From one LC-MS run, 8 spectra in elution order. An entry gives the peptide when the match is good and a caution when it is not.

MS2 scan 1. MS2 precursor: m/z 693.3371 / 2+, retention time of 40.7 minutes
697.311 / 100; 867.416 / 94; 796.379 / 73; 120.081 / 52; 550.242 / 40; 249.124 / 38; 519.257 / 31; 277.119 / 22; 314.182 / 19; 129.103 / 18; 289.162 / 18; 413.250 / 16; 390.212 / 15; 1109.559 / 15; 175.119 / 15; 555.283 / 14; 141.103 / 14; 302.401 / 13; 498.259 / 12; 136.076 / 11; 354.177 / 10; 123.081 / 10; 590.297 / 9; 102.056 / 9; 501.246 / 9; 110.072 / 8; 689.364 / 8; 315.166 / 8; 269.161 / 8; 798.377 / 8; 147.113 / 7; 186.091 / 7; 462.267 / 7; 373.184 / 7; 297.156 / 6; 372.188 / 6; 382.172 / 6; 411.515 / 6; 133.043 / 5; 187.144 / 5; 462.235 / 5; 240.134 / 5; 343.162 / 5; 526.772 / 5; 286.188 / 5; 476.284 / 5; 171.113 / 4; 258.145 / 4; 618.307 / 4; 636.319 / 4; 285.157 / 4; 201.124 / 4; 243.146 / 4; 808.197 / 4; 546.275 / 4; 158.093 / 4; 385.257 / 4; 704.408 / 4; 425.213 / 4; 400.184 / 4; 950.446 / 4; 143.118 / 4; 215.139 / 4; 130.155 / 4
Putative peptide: FEK(gg)AVFC(cam)TGGR
Match probability: 0.99
Close rivals: none
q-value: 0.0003 | Protein: Denticleless protein homolog (DTL, Q9NZJ0)
Ion assignments: 102.06 imm E, 120.08 imm F, 133.04 imm C(cam), 143.12 int(AV-CO), 158.09 y1-NH3, 171.11 int(AV), 175.12 y1, 249.12 a2, 277.12 b2, 286.19 int(K(gg)A-CO), 289.16 y3, 314.18 int(K(gg)A), 354.18 int(EK(gg)-H2O), 372.19 int(EK(gg)), 373.18 y4-NH3, 390.21 y4, 413.25 int(K(gg)AV), 501.25 b3-H2O, 519.26 b3, 546.28 y9-H2O^2, 550.24 y5, 555.28 y9^2, 590.30 b4, 689.36 b5, 697.31 y6, 796.38 y7, 867.42 y8, 1109.56 y9

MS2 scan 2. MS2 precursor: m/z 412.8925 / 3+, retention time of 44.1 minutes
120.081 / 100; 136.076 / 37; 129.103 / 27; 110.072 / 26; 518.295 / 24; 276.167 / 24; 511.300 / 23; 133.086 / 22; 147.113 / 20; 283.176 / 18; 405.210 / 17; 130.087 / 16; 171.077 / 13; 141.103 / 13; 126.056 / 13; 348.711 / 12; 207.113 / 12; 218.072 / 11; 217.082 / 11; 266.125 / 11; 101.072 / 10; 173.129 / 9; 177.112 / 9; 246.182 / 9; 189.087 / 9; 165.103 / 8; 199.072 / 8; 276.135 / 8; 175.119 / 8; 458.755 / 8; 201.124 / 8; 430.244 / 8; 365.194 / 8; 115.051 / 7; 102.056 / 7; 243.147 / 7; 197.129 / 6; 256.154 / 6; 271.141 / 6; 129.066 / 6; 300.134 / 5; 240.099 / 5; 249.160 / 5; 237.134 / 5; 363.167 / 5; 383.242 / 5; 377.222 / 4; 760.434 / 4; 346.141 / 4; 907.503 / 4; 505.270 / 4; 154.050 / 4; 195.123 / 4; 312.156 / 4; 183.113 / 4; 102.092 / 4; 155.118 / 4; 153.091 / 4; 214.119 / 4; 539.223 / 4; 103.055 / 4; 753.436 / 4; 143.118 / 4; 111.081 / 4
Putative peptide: LSEFK(gg)LETR
Match probability: 0.99
Close rivals: none
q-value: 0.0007 | Protein: 3'-5' exoribonuclease 1 (ERI1, Q8IV48)
Ion assignments: 102.06 imm E, 120.08 imm F, 173.13 a2, 175.12 y1, 183.11 b2-H2O, 201.12 b2, 276.17 y2, 312.16 b3-H2O, 405.21 y3, 518.30 y4, 760.43 y5, 907.50 y6

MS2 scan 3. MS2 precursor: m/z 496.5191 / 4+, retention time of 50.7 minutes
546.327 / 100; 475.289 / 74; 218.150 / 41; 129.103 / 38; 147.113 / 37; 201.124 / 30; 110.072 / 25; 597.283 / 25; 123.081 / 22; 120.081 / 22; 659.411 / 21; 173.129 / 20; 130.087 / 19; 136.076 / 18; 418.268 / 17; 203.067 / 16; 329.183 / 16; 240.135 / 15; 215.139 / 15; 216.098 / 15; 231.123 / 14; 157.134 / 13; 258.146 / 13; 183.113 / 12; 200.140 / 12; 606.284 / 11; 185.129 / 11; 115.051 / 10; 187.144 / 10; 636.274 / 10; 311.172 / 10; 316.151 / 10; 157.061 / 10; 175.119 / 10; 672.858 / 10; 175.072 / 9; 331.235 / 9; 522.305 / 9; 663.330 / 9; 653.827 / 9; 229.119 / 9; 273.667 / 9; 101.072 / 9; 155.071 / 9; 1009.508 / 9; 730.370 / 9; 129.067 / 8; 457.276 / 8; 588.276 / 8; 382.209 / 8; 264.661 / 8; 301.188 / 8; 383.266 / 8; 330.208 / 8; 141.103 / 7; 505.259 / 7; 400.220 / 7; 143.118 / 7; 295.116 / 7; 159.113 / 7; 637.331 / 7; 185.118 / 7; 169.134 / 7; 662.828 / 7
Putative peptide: SDIK(gg)GQHTETLLAGSLAK
Match probability: 0.99
Close rivals: none
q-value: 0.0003 | Protein: General transcription factor IIH subunit 3 (GTF2H3, Q13889)
Ion assignments: 101.07 imm Q, 110.07 imm H, 129.07 int(AG), 129.10 y1-H2O, 130.09 y1-NH3, 147.11 y1, 157.13 int(LA-CO), 175.07 a2, 185.13 int(LA), 187.14 int(TL-CO), 200.14 y2-H2O, 201.12 y2-NH3, 203.07 b2, 215.14 int(TL), 216.10 int(AGS), 218.15 y2, 229.12 int(DI), 240.14 int(GSL-H2O), 258.15 int(GSL), 264.66 y6-H2O^2, 273.67 y6^2, 316.15 b3, 329.18 int(LAGS), 330.21 y7^2, 331.24 y3, 418.27 y4, 457.28 y5-H2O, 475.29 y5, 546.33 y6, 597.28 b10-H2O^2, 606.28 b10^2, 653.83 b11-H2O^2, 659.41 y7, 662.83 b11^2, 663.33 b11^2 M+1

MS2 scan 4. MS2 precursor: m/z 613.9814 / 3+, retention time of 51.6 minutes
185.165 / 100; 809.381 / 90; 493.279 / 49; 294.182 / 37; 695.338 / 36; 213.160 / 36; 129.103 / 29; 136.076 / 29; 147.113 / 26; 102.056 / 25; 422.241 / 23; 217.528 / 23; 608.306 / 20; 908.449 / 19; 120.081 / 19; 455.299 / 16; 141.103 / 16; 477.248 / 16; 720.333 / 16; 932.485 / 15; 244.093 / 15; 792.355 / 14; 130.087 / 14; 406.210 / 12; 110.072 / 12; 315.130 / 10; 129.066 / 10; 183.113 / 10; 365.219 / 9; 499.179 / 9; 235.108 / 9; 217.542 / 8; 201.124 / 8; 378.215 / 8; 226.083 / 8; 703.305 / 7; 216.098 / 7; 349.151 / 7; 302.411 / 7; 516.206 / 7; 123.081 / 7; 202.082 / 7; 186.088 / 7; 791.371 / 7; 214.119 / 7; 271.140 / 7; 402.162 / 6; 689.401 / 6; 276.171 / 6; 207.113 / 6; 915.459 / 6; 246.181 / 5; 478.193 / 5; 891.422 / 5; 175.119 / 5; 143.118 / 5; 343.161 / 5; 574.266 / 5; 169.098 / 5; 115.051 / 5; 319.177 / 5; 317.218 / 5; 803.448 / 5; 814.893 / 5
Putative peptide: VLK(gg)YANEVNSDAGAFK
Match probability: 0.99
Close rivals: none
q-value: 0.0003 | Protein: Signal recognition particle subunit SRP68 (SRP68, Q9UHB9)
Ion assignments: 102.06 imm E, 120.08 imm F, 129.07 int(AG), 129.10 y1-H2O, 130.09 y1-NH3, 136.08 imm Y, 147.11 y1, 183.11 y3^2, 185.17 a2, 186.09 int(AN), 202.08 int(NS), 207.11 int(YA-CO), 213.16 b2, 214.12 int(VN), 216.10 int(NE-CO), 226.08 int(NE-H2O), 235.11 int(YA), 244.09 int(NE), 276.17 y2-H2O, 294.18 y2, 315.13 int(ANE), 343.16 int(NEV), 349.15 int(YAN), 365.22 y3, 378.22 int(K(gg)Y-CO), 406.21 int(K(gg)Y), 422.24 y4, 455.30 b3, 477.25 int(K(gg)YA), 478.19 int(YANE), 493.28 y5, 608.31 y6, 689.40 b5, 695.34 y7, 791.37 y8-H2O, 792.36 y8-NH3, 803.45 b6, 809.38 y8, 891.42 y9-NH3, 908.45 y9, 915.46 b7-NH3, 932.49 b7

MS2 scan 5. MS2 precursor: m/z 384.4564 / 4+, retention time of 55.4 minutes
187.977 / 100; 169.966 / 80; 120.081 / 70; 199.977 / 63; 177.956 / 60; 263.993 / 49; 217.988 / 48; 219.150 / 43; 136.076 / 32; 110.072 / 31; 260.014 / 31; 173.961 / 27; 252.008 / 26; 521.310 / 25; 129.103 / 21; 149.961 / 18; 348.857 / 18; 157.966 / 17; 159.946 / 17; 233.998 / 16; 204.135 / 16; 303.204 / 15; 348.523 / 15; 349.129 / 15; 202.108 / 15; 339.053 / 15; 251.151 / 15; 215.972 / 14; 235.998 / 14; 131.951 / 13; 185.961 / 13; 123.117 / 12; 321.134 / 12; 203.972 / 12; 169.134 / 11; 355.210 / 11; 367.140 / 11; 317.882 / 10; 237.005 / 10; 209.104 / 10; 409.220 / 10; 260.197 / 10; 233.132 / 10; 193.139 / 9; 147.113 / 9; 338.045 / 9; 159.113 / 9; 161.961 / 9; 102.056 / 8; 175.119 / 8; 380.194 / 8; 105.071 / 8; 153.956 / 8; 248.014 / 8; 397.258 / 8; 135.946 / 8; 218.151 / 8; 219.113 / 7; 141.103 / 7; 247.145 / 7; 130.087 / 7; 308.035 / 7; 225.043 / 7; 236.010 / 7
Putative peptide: LHELYEK(gg)VFSR
Match probability: 0.50
Close rivals: none
Ion assignments: 102.06 imm E, 110.07 imm H, 120.08 imm F, 136.08 imm Y, 175.12 y1, 247.15 b4^2, 251.15 b2, 380.19 b3, 409.22 y3

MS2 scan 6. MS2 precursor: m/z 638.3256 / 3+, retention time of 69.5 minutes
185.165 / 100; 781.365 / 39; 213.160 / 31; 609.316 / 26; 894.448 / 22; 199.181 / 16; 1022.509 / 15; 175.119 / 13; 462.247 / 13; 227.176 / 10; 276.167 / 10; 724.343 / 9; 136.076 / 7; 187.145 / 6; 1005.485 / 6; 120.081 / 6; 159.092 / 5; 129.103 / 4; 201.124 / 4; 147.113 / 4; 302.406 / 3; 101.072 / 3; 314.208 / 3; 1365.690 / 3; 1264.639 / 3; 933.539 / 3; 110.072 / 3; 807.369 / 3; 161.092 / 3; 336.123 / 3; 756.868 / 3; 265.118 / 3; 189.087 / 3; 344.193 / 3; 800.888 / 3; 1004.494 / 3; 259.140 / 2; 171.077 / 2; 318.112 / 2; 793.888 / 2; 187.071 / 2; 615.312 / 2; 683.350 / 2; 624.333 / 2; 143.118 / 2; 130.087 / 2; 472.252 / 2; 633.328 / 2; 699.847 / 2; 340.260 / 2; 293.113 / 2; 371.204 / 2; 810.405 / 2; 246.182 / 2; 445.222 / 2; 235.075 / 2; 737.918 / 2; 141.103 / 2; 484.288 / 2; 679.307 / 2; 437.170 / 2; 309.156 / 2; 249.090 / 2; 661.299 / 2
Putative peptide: LVTSM(ox)TK(gg)QLGDFWTR
Match probability: 0.99
Close rivals: none
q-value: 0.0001 | Protein: Laminin subunit beta-3 (LAMB3, Q13751)
Ion assignments: 101.07 imm Q, 120.08 imm F, 159.09 imm W, 161.09 int(TS-CO), 171.08 int(TS-H2O), 175.12 y1, 185.17 a2, 189.09 int(TS), 201.12 int(VT), 213.16 b2, 235.08 int(SM(ox)), 249.09 int(M(ox)T), 259.14 y2-NH3, 276.17 y2, 314.21 b3, 318.11 int(TSM(ox)-H2O), 336.12 int(TSM(ox)), 344.19 int(TK(gg)), 371.20 int(K(gg)Q), 437.17 int(TSM(ox)T), 445.22 y3-NH3, 462.25 y3, 472.25 int(TK(gg)Q), 484.29 int(K(gg)QL), 609.32 y4, 683.35 y10^2, 724.34 y5, 756.87 y11^2, 781.37 y6, 810.41 b13-H2O^2, 894.45 y7, 1004.49 y8-H2O, 1005.49 y8-NH3, 1022.51 y8, 1264.64 y9, 1365.69 y10

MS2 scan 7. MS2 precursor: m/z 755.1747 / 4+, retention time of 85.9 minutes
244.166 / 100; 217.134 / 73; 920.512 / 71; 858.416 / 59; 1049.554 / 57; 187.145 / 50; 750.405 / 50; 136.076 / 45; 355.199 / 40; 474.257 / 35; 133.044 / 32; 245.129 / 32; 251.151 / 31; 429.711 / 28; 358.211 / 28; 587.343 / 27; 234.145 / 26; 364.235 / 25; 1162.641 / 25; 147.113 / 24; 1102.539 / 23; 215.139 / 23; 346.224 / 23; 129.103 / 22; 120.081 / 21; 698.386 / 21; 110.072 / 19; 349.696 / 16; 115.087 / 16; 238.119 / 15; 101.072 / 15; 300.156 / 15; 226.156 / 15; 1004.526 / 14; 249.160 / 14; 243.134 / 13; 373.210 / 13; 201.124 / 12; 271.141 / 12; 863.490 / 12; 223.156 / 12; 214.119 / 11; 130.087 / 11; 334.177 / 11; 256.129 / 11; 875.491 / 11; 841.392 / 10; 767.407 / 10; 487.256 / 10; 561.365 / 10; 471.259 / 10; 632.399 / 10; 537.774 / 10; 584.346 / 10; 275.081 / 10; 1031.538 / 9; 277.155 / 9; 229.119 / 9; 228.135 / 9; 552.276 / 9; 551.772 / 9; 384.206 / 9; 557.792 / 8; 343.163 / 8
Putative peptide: HLLPVM(ox)AK(gg)VVVLSPGTLQEDQATLLSK
Match probability: 0.90
Close rivals: none
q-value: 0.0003 | Protein: AP-5 complex subunit zeta-1 (AP5Z1, O43299)
Ion assignments: 101.07 imm Q, 110.07 imm H, 129.10 y1-H2O, 130.09 y1-NH3, 147.11 y1, 223.16 a2, 234.15 y2, 251.15 b2, 346.22 b3-H2O, 364.24 b3, 557.79 y10-H2O^2, 561.37 y5, 632.40 y6, 875.49 y8, 1004.53 y9

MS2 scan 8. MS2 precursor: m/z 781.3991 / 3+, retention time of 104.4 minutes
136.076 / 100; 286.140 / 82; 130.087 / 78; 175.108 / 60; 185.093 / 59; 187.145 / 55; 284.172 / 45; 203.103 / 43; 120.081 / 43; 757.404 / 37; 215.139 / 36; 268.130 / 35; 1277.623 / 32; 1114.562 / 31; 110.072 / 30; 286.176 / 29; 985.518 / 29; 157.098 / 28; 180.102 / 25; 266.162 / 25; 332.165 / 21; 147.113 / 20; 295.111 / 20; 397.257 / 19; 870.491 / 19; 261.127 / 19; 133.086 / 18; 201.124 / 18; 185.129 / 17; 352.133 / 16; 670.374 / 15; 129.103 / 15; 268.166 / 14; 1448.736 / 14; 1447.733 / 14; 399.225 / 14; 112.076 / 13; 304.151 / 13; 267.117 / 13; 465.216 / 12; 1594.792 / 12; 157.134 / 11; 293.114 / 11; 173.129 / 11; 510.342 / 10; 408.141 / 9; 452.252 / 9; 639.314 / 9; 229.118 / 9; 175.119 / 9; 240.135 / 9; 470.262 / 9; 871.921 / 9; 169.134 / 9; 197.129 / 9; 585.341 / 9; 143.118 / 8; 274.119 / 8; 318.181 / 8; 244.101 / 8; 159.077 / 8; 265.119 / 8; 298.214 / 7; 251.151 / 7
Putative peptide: TTTLALM(ox)FGLYEDLSC(cam)LLHK
Match probability: 0.99
Close rivals: none
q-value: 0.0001 | Protein: Mitochondrial nicotinamide adenine dinucleotide transporter SLC25A51 (SLC25A51, Q9H1U9)
Ion assignments: 110.07 imm H, 120.08 imm F, 129.10 y1-H2O, 130.09 y1-NH3, 136.08 imm Y, 147.11 y1, 157.13 int(LA-CO), 173.13 int(LS-CO), 175.11 a2, 185.09 b2-H2O, 185.13 int(LA), 187.15 int(TL-CO), 197.13 int(TL-H2O), 201.12 int(LS), 203.10 b2, 215.14 int(TL), 229.12 int(DL), 251.15 int(LH), 261.13 int(LM(ox)), 265.12 int(YE-CO), 266.16 y2-H2O, 267.12 int(M(ox)F-CO), 268.17 int(TLA-H2O), 284.17 y2, 286.14 b3-H2O, 286.18 int(TLA), 293.11 int(YE), 295.11 int(M(ox)F), 298.21 int(LAL), 304.15 b3, 318.18 int(FGL), 332.17 int(ALM(ox)), 352.13 int(M(ox)FG), 397.26 y3, 399.23 b4-H2O, 408.14 int(YED), 465.22 int(LM(ox)FG), 470.26 b5-H2O, 510.34 y4, 639.31 y10^2, 670.37 y5, 757.40 y6, 870.49 y7, 985.52 y8, 1114.56 y9, 1277.62 y10, 1447.73 y12, 1448.74 y12 M+1, 1594.79 y13

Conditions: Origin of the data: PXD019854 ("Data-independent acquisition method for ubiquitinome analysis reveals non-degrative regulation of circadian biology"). Sample from Homo sapiens. The study develops a data-independent acquisition workflow for antibody-enriched diGly (ubiquitin remnant) peptides and applies it to TNF signaling and the circadian ubiquitinome in human cell lines. Conditions of this sample: strain: U2OS; material: cells; treatment: MG132 (proteasome inhibitor); dose: 10 µM; time: 4 h; medium: DMEM with 10% fetal bovine serum; extract: diGly (K-ε-GG) antibody enrichment; fraction: pool P2. enzyme=trypsin. Spectra from Q Exactive, fragmentation method HCD.